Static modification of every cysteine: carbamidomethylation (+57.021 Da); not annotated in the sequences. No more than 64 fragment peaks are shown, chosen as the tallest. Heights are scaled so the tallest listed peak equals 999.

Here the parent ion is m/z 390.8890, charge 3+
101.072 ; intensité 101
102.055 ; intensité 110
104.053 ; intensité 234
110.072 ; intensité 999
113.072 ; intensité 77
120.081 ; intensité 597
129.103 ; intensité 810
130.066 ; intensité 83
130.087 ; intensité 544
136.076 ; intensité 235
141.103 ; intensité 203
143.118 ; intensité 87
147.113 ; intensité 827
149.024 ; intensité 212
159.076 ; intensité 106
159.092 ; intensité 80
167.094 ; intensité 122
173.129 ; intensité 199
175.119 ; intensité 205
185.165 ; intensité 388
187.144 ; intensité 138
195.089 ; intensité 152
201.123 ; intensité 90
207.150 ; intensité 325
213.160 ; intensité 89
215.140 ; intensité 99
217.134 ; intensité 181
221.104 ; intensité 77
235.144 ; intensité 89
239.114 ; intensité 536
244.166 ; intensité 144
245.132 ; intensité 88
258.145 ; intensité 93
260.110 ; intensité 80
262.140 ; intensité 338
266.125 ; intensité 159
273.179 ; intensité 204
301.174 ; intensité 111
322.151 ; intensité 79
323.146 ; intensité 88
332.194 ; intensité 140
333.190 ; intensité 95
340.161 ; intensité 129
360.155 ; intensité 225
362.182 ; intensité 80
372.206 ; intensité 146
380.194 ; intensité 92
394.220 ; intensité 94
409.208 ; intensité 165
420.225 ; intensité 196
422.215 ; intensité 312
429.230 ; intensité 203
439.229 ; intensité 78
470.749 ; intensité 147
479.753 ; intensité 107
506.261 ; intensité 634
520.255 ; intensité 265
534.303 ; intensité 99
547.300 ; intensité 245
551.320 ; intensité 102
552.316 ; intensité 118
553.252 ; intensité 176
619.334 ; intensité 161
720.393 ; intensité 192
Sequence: LVTHTLPFDK 99%
Modified residues: none; Chemical formula: C55H87N13O15; Share of listed intensity explained: 62%; Backbone bonds with an ion: 8 of 9; From protein: All-trans-retinol dehydrogenase [NAD(+)] ADH4 (ADH4, P08319); Position in protein: 351-360; Protein's organism: Homo sapiens
Matched peaks:
147.11: y1
262.14: y2
409.21: y3
506.26: y4
720.39: y6
429.23: y7²⁺
479.75: y8²⁺
213.16: b2
552.32: b5
129.10: y1-H2O
130.09: y1-NH3
301.17: y5-H2O²⁺
420.23: y7-H2O²⁺
470.75: y8-H2O²⁺
217.13: b4-H2O²⁺
534.30: b5-H2O
185.17: a2
173.13: int(VT-CO)
187.14: int(TL-CO)
201.12: int(VT)
215.14: int(TL)
221.10: int(TH-H2O)
239.11: int(TH)
322.15: int(THT-H2O)
340.16: int(THT)
360.16: int(PFD)
439.23: int(VTHT)
110.07: imm(H)
120.08: imm(F)

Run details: The sample comes from Homo sapiens. MS2 fragmentation method: HCD.